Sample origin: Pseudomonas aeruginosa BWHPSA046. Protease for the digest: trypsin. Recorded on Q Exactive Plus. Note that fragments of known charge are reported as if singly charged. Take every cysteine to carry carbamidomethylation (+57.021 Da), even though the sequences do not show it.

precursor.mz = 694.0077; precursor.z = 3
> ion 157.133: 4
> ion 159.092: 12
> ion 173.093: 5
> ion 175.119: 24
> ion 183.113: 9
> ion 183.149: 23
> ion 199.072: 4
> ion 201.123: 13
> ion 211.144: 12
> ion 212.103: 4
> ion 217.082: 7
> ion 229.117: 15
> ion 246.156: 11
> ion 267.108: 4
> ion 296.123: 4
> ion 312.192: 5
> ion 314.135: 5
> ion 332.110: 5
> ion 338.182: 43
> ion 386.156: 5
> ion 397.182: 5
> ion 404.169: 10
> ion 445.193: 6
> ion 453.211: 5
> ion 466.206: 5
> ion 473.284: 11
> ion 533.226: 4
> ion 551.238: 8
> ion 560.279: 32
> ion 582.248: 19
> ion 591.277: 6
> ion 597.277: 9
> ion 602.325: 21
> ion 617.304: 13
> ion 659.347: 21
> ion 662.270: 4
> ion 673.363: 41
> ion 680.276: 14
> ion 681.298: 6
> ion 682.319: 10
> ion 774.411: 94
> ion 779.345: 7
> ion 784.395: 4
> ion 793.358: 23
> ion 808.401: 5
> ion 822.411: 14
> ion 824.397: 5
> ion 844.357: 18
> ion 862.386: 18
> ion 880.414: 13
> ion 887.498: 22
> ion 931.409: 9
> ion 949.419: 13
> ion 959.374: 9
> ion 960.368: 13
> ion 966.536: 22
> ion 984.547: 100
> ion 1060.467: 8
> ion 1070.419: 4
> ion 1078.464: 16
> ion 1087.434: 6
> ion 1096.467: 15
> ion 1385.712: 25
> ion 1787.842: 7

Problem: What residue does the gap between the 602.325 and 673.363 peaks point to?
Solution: The gap comes to 71.038. The residue that fits is alanine (A), residue mass 71.037.

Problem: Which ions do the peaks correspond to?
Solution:
mz,ion
175.119,y1
246.156,y2
473.284,y4
602.325,y5
673.363,y6
774.411,y7
887.498,y8
984.547,y9
267.108,b2
404.169,b3
551.238,b4
680.276,b5
793.358,b6
397.182,b6^2
1096.467,b9
966.536,y9-18
386.156,b3-18
533.226,b4-18
662.270,b5-18
862.386,b7-18
949.419,b8-18
1078.464,b9-18
173.093,TA internal
183.113,LS-18 internal
183.149,PL-28 internal
199.072,SE-18 internal
201.123,LS internal
211.144,PL internal
217.082,SE internal
296.123,SEP-18 internal
312.192,PLT internal
314.135,SEP internal

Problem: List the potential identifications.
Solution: {"EHHFELSSEPLTAENLAR": "99%"}

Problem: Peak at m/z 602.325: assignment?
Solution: m/z 602.325 is assigned as y5, that is, the last 5 residues (ENLAR), charge 1+.

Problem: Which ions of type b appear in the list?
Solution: b2, b3, b4, b5, b6 and b9.